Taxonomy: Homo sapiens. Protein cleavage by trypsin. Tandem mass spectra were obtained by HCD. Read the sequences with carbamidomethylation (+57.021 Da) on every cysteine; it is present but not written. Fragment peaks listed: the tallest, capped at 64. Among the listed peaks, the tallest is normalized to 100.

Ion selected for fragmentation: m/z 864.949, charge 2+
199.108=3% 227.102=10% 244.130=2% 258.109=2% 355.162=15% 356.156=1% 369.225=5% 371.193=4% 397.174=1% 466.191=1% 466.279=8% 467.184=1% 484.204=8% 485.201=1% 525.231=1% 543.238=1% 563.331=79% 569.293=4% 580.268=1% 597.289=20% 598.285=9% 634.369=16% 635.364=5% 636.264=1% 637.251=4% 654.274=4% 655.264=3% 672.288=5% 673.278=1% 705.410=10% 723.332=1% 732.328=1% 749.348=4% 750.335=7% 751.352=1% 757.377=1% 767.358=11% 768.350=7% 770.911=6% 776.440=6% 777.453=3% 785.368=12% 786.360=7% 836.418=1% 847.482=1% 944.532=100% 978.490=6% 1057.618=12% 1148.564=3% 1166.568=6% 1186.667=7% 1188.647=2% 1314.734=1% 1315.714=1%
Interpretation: TSPEQELPAAAAPPPPR [0.99]
Modified residues: none; Cleavages seen: 12 of 16; Protein match: Sodium- and chloride-dependent glycine transporter 2 (SLC6A5, Q9Y345); Residues: 34-50
Peaks accounted for: 199.108 = int PE-CO, 227.102 = int PE, 258.109 = int EQ, 355.162 = int PEQ, 369.225 = y_3, 371.193 = int QEL, 397.174 = b_4-H2O, 466.279 = y_4, 484.204 = int PEQE, 525.231 = b_5-H2O, 543.238 = b_5, 563.331 = y_5, 597.289 = int PEQEL, 634.369 = y_6, 654.274 = b_6-H2O, 655.264 = b_6-NH3, 672.288 = b_6, 705.410 = y_7, 757.377 = a_7, 767.358 = b_7-H2O, 768.350 = b_7-NH3, 770.911 = y_15(2+), 776.440 = y_8, 785.368 = b_7, 847.482 = y_9, 944.532 = y_10, 1057.618 = y_11, 1148.564 = b_12-H2O, 1166.568 = b_12, 1186.667 = y_12, 1314.734 = y_13